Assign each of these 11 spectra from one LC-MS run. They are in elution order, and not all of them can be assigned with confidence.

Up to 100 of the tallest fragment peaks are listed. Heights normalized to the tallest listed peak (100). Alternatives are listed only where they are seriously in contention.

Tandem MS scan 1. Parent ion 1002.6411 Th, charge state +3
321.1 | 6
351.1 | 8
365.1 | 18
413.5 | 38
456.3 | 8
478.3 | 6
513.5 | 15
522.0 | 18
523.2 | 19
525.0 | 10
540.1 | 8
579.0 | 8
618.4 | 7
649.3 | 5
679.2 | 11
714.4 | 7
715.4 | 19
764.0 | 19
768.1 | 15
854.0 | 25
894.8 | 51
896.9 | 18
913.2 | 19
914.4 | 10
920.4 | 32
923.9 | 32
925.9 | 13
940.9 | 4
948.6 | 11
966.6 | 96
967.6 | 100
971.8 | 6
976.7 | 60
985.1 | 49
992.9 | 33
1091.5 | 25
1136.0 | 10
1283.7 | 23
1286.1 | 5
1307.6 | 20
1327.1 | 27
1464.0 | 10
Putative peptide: no confident match

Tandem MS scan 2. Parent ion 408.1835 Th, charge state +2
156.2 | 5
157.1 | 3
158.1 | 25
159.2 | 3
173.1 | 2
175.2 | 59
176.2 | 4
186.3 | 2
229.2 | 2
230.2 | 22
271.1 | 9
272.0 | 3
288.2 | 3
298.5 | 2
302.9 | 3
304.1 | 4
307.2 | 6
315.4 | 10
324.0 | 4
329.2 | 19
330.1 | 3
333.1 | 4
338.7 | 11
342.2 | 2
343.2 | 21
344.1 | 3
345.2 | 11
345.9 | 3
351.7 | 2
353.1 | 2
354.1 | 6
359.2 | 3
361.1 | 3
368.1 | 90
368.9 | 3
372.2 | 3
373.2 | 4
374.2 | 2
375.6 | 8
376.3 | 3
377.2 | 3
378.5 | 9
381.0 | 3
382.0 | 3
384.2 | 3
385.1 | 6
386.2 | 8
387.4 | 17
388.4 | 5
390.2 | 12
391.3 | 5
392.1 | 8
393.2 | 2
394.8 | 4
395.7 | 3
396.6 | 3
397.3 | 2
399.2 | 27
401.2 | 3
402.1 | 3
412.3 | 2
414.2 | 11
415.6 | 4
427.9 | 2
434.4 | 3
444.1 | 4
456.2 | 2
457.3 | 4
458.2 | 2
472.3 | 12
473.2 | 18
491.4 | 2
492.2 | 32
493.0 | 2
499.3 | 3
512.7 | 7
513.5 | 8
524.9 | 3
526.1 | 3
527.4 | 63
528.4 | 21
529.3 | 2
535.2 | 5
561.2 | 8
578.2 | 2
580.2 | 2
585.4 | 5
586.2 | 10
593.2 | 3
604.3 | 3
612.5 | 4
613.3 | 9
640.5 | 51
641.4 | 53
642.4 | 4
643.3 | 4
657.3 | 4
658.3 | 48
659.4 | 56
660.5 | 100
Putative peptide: none found

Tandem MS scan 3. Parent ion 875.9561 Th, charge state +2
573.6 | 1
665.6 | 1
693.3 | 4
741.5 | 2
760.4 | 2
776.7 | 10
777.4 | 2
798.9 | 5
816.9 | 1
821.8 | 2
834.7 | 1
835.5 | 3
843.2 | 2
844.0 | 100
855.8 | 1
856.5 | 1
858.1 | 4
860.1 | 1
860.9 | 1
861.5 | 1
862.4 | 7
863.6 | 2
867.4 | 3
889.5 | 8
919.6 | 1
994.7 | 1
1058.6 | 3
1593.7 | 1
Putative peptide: [TMT6plex]-LC[Methylthio]NSPVPQM[Oxidation]GGK[TMT6plex]
Chance of being right: 90%
Identified fragments:
y(6): 862.4
y(8): 1058.6
b(4): 693.3
b(6): 889.5

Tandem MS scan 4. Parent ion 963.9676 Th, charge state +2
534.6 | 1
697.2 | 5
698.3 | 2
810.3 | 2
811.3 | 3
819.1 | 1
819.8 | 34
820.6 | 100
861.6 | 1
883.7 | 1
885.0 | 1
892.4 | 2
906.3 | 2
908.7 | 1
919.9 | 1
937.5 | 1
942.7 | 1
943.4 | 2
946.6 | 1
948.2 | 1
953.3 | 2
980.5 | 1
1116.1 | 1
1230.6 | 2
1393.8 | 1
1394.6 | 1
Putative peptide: unknown

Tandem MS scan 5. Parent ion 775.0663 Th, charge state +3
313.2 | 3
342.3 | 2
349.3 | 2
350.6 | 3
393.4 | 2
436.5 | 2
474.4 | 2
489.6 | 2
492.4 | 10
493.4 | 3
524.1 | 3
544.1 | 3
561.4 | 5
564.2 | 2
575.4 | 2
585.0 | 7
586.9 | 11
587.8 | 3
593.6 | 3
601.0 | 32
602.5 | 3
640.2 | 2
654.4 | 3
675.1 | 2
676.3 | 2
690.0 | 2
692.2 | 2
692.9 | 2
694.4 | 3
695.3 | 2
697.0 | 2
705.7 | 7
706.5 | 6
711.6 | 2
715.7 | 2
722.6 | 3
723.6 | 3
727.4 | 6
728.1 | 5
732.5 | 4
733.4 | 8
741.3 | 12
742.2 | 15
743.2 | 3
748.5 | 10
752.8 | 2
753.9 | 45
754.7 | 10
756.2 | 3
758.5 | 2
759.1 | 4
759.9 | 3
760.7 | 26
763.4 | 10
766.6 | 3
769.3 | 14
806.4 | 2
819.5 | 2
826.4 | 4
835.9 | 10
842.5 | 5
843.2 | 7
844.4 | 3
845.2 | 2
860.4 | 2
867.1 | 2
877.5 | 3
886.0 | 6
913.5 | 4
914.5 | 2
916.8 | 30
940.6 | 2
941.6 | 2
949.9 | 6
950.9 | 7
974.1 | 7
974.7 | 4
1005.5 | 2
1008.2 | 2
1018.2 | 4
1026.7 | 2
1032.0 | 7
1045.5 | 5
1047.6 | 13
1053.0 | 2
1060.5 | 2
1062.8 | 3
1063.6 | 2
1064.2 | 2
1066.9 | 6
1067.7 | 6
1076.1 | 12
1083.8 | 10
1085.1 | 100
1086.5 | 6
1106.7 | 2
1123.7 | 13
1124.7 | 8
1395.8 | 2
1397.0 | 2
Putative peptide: [TMT6plex]-FDTTC[Methylthio]K[TMT6plex]PLASTTQYSR
Chance of being right: 99%
Identified fragments:
y(5): 654.4
y(7): 842.5
y(8): 913.5
y(10): 1123.7
y(11)^2+: 741.3
y(14)^2+: 916.8
y(15)^2+: 974.1
b(2): 492.4
b(4): 694.4
b(6)^2+: 601.0
b(11)^2+: 835.9
b(12)^2+: 886.0
b(2)-H2O: 474.4
prec-H2O^3+: 769.3
b(2) iso1: 493.4
y(8) iso1: 914.5
y(10) iso1: 1124.7

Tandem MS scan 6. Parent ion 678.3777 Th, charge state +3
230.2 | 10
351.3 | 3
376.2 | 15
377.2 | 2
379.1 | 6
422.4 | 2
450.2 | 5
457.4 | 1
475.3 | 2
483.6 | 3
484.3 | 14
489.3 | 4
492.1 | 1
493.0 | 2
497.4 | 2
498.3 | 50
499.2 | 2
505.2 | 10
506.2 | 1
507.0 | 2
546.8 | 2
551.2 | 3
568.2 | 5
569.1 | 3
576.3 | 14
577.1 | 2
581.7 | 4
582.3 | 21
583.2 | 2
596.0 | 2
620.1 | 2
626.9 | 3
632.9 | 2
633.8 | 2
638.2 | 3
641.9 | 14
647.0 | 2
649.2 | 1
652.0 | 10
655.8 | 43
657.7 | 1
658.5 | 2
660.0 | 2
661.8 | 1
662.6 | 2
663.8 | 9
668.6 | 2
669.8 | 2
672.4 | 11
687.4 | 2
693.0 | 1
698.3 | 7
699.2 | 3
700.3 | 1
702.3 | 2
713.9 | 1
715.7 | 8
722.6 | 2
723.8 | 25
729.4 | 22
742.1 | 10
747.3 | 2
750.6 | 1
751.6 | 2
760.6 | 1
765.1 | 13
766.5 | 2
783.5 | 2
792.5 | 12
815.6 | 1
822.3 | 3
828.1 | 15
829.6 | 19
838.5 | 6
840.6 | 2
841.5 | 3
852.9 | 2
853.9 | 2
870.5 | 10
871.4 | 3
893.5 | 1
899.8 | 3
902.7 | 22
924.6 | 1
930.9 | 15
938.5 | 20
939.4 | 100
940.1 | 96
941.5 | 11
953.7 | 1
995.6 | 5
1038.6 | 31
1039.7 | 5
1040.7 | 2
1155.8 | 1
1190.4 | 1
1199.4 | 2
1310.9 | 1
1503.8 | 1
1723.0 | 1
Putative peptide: [TMT6plex]-C[Methylthio]ATSK[TMT6plex]PAFFAEK[TMT6plex]
Chance of being right: 99%
Identified fragments:
y(1): 376.2
y(2): 505.2
y(3): 576.3
y(5): 870.5
y(6): 941.5
y(7): 1038.6
y(8)^2+: 698.3
y(9)^2+: 742.1
y(10)^2+: 792.5
y(11)^2+: 828.1
b(1): 379.1
b(2): 450.2
b(3): 551.2
b(4): 638.2
b(5): 995.6
b(5)^2+: 498.3
b(6)^2+: 546.8
b(7)^2+: 582.3
b(8)^2+: 655.8
b(9)^2+: 729.4
b(10)^2+: 765.1
b(11)^2+: 829.6
a(1): 351.3
prec-H2O^3+: 672.4
y(1) iso1: 377.2
y(2) iso1: 506.2
y(5) iso1: 871.4
y(7) iso1: 1039.7

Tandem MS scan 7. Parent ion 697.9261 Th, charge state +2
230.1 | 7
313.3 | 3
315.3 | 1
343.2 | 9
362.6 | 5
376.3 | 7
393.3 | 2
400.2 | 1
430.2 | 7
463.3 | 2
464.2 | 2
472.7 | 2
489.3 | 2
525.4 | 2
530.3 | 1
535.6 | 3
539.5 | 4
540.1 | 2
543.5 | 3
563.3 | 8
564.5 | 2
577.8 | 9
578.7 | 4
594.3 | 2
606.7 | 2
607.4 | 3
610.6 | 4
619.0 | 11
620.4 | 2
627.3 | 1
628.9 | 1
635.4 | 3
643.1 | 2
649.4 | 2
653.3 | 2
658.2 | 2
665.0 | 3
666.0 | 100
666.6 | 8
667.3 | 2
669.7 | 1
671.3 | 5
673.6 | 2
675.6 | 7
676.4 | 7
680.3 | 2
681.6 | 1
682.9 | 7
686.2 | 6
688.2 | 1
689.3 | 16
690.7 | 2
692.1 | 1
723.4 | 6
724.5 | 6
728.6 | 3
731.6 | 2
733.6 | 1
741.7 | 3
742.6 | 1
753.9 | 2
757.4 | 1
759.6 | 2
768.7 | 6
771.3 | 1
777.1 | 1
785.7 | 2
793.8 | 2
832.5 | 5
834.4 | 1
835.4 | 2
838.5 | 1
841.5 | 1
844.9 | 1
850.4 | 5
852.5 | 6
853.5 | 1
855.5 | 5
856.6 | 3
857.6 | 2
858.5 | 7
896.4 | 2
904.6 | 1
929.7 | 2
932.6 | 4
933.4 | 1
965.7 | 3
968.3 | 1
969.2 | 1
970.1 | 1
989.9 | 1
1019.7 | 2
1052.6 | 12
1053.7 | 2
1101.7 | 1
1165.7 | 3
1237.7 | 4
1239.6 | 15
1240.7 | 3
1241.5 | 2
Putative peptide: [TMT6plex]-LSIQNFSK[TMT6plex]
Chance of being right: 99%
Identified fragments:
y(1): 376.3
y(2): 463.3
y(4): 724.5
y(5): 852.5
y(6): 965.7
y(7): 1052.6
b(1): 343.2
b(2): 430.2
b(3): 543.5
b(4): 671.3
b(6): 932.6
b(7): 1019.7
y(5)-NH3: 835.4
prec-H2O^2+: 689.3
y(5) iso1: 853.5
b(6) iso1: 933.4
y(7) iso1: 1053.7

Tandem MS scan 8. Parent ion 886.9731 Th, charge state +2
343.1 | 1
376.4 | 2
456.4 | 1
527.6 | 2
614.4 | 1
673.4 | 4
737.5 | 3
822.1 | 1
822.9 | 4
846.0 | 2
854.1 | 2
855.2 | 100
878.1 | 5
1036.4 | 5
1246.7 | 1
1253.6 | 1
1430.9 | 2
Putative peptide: [TMT6plex]-LLASC[Methylthio]SADM[Oxidation]TIK[TMT6plex]
Chance of being right: 90%
Identified fragments:
y(1): 376.4
y(4): 737.5
b(2): 456.4
b(4): 614.4
b(8): 1036.4
prec-H2O^2+: 878.1

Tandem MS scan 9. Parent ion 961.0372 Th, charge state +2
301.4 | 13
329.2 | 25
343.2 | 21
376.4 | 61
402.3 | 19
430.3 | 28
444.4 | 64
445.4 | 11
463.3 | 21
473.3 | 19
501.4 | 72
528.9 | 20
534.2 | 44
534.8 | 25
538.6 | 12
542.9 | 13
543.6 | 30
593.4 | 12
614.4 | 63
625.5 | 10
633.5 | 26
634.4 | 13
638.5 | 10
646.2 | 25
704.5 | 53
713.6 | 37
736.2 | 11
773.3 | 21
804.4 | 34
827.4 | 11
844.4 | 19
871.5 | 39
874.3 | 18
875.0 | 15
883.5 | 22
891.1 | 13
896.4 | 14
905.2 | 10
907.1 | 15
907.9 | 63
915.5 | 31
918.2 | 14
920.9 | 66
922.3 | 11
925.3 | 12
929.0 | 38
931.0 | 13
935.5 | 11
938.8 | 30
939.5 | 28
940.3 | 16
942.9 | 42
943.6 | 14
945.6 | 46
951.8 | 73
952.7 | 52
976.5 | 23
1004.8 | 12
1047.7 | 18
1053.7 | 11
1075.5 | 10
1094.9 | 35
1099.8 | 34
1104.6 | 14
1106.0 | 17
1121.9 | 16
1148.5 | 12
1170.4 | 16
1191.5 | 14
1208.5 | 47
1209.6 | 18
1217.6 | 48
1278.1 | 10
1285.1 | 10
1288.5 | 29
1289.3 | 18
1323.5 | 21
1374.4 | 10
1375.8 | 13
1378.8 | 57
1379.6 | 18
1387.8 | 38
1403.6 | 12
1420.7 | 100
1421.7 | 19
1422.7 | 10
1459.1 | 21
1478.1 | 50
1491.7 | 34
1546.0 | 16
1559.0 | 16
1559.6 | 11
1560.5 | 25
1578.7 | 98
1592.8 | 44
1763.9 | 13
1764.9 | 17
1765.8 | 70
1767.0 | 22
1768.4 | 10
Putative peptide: [TMT6plex]-VDVAVNC[Methylthio]AGIAVASK[TMT6plex]
Chance of being right: 99%
Identified fragments:
y(1): 376.4
y(2): 463.3
y(3): 534.2
y(4): 633.5
y(5): 704.5
y(8): 945.6
y(9): 1094.9
y(10): 1208.5
y(12): 1378.8
y(13): 1478.1
y(14): 1592.8
b(1): 329.2
b(2): 444.4
b(3): 543.6
b(4): 614.4
b(5): 713.6
b(6): 827.4
b(7): 976.5
b(8): 1047.7
b(9): 1104.6
b(10): 1217.6
b(12): 1387.8
b(14): 1546.0
a(1): 301.4
prec-H2O^2+: 951.8
b(2) iso1: 445.4
y(4) iso1: 634.4
y(10) iso1: 1209.6
y(12) iso1: 1379.6

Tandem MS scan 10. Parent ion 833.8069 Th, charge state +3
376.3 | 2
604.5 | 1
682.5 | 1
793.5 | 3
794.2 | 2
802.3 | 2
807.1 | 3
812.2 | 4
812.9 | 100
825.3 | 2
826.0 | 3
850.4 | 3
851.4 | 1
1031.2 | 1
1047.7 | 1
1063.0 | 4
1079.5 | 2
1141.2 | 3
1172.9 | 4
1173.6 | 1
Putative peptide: [TMT6plex]-IFGESIM[Oxidation]IGVK[TMT6plex]PC[Methylthio]IDK[TMT6plex]
Chance of being right: 90%
Identified fragments:
y(1): 376.3
y(5): 850.4
y(10)^2+: 812.9
y(15)^2+: 1079.5
b(11)^2+: 826.0
b(15)^2+: 1063.0
y(5) iso1: 851.4

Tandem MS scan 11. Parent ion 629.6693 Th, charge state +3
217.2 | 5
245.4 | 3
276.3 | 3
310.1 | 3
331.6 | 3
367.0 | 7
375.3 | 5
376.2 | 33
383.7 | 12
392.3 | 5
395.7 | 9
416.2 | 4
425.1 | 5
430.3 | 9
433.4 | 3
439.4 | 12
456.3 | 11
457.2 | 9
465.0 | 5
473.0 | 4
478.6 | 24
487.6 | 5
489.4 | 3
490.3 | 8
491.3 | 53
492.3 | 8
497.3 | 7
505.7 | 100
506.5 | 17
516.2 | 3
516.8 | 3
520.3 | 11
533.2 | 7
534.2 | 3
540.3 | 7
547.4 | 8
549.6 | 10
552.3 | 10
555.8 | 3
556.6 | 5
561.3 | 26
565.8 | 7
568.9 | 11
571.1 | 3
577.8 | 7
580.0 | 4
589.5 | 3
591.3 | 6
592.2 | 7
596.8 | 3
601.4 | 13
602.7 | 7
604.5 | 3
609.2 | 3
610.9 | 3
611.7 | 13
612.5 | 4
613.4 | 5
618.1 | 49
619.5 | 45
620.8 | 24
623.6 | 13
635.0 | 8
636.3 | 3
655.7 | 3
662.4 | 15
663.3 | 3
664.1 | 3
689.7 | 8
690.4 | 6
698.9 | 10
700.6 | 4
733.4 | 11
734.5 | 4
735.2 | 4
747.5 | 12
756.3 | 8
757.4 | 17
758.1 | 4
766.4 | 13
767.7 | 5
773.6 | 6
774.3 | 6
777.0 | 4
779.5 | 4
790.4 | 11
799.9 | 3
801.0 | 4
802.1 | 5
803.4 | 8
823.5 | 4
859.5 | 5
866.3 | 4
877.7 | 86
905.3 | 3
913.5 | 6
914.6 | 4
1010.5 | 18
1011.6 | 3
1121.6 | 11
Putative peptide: [TMT6plex]-C[Methylthio]VLAAGSPFFQDK[TMT6plex]
Chance of being right: 99%
Identified fragments:
y(1): 376.2
y(2): 491.3
y(3): 619.5
y(4): 766.4
y(4)^2+: 383.7
y(5): 913.5
y(6): 1010.5
y(6)^2+: 505.7
y(7)^2+: 549.6
y(9)^2+: 613.4
b(3): 591.3
b(4): 662.4
b(5): 733.4
b(6): 790.4
b(6)^2+: 395.7
b(7)^2+: 439.4
b(9): 1121.6
b(9)^2+: 561.3
b(11)^2+: 698.9
y(3)-H2O: 601.4
y(8)-H2O^2+: 568.9
b(7)-H2O: 859.5
b(7)-H2O^2+: 430.3
b(9)-H2O^2+: 552.3
b(12)-H2O^2+: 747.5
y(2) iso1: 492.3
b(4) iso1: 663.3
b(5) iso1: 734.5
y(5) iso1: 914.6
y(6) iso1: 1011.6

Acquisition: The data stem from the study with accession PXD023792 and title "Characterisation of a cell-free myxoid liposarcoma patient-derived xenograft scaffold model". The sample was sourced from Homo sapiens. The study builds a cell-free 3D model of myxoid liposarcoma by decellularising patient-derived xenograft tumours grown in nude mice. Mass spectrometry characterised the protein composition of the scaffolds (four replicates), which were then repopulated with sarcoma cells with or without FUS::DDIT3 expression and studied by RNA sequencing. Sample details: material: decellularised tumour scaffold; clinical group: myxoid liposarcoma. Proteolytic enzyme: trypsin. Spectra were recorded on Orbitrap Fusion using CID fragmentation. Fragment masses are of low resolution, good to about 0.5 m/z.